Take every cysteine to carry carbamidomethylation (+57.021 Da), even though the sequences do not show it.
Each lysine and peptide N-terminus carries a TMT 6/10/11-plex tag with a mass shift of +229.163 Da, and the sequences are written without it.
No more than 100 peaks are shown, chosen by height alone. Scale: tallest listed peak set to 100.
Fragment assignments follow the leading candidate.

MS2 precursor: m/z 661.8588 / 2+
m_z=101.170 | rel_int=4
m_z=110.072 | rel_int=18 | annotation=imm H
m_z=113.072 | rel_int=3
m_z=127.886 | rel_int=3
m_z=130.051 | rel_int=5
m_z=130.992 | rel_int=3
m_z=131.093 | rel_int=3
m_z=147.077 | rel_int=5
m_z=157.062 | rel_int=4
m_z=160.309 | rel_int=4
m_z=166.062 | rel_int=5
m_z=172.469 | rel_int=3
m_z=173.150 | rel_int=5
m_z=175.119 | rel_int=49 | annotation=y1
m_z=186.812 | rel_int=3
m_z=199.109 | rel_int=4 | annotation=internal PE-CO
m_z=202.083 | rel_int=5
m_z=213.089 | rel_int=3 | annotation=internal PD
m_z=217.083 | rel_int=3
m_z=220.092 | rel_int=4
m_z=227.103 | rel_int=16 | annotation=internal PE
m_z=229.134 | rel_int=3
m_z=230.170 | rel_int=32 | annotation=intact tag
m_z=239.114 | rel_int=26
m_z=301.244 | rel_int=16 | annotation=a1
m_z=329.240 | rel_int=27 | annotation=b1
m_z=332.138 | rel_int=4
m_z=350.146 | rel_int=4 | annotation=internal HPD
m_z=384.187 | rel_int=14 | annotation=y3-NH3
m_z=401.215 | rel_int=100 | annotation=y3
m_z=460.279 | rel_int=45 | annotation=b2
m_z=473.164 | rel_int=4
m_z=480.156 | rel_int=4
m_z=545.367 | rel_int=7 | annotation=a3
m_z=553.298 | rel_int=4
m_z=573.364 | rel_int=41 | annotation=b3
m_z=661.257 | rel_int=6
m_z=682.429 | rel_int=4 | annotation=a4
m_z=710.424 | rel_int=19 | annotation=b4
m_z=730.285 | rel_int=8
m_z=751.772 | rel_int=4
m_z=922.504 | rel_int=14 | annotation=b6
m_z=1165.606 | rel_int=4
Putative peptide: VMIHPDPER, 0.98
Chemical formula: C55[13C]4H96N15[15N]O16S; Precursor error: +1.1 ppm; Explained intensity: 76%; Bond coverage: 6 of 8; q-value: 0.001; Protein match: Wee1-like protein kinase (WEE1, P30291); Protein's organism: Homo sapiens

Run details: Sample species: Homo sapiens. The sample: material: lysate mix of HEK293, K-562, HepG2 cells and placenta; method: kinobeads pull-down, TMT labelled. Digestion: trypsin.